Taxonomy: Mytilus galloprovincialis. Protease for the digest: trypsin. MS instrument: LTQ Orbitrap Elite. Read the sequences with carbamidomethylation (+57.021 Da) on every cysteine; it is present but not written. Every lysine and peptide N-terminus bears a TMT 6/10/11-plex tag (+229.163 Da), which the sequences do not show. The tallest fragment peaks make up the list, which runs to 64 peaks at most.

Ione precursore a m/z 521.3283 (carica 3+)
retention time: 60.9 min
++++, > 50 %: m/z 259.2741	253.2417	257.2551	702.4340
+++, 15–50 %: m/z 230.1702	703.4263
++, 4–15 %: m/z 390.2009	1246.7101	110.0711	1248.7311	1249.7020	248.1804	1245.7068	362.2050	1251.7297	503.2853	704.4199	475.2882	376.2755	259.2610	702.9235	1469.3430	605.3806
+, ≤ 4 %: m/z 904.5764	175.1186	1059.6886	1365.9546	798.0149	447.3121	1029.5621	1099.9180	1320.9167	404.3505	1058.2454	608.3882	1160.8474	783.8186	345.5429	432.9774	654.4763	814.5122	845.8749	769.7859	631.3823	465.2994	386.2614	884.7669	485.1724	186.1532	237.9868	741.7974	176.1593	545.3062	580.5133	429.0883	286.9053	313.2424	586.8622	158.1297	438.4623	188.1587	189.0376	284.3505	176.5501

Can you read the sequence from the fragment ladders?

The neutral mass calculated from the precursor m/z 521.3283 and charge 3+ is 1560.963 Da.

The y ladder begins at 19.018 (water plus a proton) and is read from the C-terminus:
y1 376.2755: +357.2577 = K(+229.16)
y2 447.3121: +71.0366 = A
y4 605.3806: +158.0685 = possibly A + S, or G + T (order not shown)
y5 702.4340: +97.0534 = P
y6 1059.6886: +357.2546 = K(+229.16)
Difference between MH+ and the last y ion: 502.28 = possibly C(+57.02) + L/I, or S + W, after taking off the terminal +229.16 (order not shown)

b ions in order from the N-terminus, measured from a proton (1.007):
b1 390.2009: +389.1936 = C(+57.02) with the terminal +229.16
b2 503.2853: +113.0844 = L/I

That gives CLKP<158.0685>AK; these steps do not settle the rest. L = Leu or Ile.

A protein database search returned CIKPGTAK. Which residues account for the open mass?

Gap 158.0685 -> GT (158.069)
Total: 1560.963 Da calculated, 1560.963 Da from the precursor.

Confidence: 99%
Peak annotations: {"376.2755": "y1+ +K", "447.3121": "y2+ +A", "605.3806": "y4+ +GT", "702.4340": "y5+ +P", "1059.6886": "y6+ +K", "390.2009": "b1+ +C", "503.2853": "b2+ +I", "362.2050": "a1+", "475.2882": "a2+", "230.1702": "whole tag"}